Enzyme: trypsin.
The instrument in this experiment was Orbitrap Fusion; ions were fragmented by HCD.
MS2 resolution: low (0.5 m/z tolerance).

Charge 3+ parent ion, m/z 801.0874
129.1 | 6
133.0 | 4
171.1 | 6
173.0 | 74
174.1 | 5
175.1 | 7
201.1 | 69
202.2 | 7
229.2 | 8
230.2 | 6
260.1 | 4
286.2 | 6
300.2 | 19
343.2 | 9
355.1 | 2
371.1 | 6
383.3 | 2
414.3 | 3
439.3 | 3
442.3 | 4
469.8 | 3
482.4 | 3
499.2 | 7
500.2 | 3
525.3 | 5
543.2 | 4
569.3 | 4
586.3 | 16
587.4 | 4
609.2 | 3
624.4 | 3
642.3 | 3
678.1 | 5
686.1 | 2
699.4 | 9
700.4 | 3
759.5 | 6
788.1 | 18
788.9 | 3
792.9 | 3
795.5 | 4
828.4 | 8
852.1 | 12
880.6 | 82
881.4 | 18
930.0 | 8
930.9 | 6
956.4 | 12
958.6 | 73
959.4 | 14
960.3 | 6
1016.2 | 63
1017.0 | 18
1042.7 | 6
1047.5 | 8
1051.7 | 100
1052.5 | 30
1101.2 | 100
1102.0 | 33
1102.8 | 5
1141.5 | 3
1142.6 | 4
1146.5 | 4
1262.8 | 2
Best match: unidentified
Neutral mass: 2400.240 Da